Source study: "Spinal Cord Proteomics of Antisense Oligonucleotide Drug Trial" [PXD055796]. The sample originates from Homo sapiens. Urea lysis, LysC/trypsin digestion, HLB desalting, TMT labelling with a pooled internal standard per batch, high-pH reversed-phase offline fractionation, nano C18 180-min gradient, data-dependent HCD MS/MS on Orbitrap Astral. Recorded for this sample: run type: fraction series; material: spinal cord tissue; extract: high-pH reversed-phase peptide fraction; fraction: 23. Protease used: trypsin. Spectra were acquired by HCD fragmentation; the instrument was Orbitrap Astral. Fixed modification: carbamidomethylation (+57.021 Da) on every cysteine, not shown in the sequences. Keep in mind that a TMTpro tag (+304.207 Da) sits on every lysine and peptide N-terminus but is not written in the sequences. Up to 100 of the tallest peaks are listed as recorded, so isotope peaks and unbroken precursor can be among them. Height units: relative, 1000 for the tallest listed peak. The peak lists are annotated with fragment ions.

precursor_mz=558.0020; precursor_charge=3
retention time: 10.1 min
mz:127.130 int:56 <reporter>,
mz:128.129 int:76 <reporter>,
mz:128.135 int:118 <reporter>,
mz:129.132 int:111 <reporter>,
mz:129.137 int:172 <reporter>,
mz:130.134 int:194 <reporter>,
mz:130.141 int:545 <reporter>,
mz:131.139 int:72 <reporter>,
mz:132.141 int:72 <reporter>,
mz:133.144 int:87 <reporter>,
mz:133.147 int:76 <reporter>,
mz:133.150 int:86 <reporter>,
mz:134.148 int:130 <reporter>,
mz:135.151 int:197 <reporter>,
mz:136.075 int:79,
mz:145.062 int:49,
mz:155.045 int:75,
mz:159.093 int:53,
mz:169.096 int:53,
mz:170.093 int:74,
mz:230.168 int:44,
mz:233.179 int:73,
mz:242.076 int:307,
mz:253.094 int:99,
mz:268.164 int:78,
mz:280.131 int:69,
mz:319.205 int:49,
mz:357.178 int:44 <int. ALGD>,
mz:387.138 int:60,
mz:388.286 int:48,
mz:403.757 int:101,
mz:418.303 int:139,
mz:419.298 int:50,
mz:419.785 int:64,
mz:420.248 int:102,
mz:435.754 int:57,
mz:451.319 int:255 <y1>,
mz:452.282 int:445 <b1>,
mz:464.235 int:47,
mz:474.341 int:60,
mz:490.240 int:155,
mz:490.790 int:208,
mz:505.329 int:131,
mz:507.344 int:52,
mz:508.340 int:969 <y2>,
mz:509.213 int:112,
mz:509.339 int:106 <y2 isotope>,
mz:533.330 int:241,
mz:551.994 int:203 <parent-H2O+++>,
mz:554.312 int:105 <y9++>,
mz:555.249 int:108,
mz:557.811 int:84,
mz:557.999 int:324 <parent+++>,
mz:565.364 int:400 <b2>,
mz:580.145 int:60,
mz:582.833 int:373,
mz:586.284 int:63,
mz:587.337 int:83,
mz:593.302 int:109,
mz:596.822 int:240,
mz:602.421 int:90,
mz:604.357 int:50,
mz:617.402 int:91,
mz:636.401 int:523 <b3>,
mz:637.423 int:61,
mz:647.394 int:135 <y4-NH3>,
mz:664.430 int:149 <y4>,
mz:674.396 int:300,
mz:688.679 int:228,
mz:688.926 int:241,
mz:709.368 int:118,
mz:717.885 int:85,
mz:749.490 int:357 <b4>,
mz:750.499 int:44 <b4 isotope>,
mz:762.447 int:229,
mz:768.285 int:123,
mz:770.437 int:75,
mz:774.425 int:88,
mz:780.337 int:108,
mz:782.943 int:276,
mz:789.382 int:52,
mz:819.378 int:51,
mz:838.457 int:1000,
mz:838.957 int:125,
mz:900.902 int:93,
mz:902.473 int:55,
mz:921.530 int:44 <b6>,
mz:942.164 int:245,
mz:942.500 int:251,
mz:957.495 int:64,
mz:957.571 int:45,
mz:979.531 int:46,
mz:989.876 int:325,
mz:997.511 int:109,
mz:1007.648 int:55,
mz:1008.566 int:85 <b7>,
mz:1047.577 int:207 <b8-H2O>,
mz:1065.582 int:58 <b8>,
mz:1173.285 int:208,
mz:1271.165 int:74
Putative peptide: FLALGDSGVGK
Estimated probability: 99%
Other contenders: none
Modifications: only the fixed ones; Molecular formula: C64[13C]14H128N14[15N]4O21; Theoretical neutral mass: 1670.9853 Da; Error: -0.6 ppm; Intensity explained: 42%; Protein: Ras-related protein Rab-27A (RAB27A, P51159); Residues the ladder does not order: G5-D6